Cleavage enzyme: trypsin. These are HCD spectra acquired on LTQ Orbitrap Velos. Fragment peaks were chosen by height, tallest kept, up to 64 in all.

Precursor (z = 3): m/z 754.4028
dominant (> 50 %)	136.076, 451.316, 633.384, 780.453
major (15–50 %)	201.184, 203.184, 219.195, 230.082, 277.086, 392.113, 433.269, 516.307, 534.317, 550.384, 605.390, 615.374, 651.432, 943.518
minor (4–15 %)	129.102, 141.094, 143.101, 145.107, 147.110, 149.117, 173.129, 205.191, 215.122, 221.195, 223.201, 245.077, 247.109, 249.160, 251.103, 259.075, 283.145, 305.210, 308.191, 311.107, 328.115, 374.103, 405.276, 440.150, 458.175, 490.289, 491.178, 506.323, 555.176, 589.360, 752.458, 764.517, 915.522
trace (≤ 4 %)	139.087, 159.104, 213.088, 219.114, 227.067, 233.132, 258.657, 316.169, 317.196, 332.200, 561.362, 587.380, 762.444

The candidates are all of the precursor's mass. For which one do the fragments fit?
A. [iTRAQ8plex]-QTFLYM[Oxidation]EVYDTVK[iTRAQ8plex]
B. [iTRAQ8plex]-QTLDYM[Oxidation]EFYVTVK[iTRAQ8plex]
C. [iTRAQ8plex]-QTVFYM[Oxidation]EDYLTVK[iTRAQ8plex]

The answer is [iTRAQ8plex]-QTVFYM[Oxidation]EDYLTVK[iTRAQ8plex], option C. The b and y ions that match come to 5 for A, 6 for B and 9 for C.

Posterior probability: 0.99
Annotation: 136.08 is immonium Y; 451.32 is y1; 633.38 is b3; 780.45 is b4; 433.27 is b1; 534.32 is b2; 516.31 is b2-H2O; 651.43 is y3; 550.38 is y2; 615.37 is b3-H2O; 392.11 is internal M[Oxidation]ED; 943.52 is b5; 277.09 is internal M[Oxidation]E; 605.39 is a3; 752.46 is a4; 311.11 is internal YM[Oxidation]; 305.21 is cleaved tag; 555.18 is internal YM[Oxidation]ED; 915.52 is a5; 764.52 is y4; 259.08 is internal M[Oxidation]E-H2O; 405.28 is a1; 506.32 is a2; 374.10 is internal M[Oxidation]ED-H2O; 458.18 is internal FYM[Oxidation]; 245.08 is internal ED; 440.15 is internal YM[Oxidation]E; 227.07 is internal ED-H2O; 762.44 is b4-H2O